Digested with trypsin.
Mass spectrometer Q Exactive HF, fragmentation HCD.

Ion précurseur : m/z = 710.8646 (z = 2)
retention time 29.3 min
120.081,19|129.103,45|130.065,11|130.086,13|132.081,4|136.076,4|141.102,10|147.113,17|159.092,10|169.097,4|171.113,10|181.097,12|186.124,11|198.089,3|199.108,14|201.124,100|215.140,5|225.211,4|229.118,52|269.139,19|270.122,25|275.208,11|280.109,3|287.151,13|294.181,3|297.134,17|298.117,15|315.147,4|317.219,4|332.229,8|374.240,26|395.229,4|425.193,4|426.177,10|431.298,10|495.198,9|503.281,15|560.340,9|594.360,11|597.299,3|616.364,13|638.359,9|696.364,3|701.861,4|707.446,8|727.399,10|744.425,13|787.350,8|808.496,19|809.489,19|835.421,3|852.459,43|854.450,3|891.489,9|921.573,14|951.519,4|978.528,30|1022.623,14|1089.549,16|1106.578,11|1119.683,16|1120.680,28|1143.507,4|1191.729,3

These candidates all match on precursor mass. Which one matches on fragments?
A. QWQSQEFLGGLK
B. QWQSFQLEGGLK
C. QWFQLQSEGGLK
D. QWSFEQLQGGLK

QWQSFQLEGGLK (B). Matching b and y ions: 8 for A, 10 for B, 6 for C and 5 for D.

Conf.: 99%
What each peak is:
ion	m/z
y1	147.113
y3	317.219
y4	374.240
y5	503.281
y6	616.364
y7	744.425
y8	891.489
y9	978.528
y10	1106.578
b2	315.147
y1-H2O	129.103
y1-NH3	130.086
y7-NH3	727.399
y10-NH3	1089.549
b2-H2O	297.134
b2-NH3	298.117
b3-H2O	425.193
b3-NH3	426.177
b6-H2O	787.350
b10-H2O	1143.507
a2	287.151
precursor-H2O++	701.861
immonium F	120.081
immonium W	159.092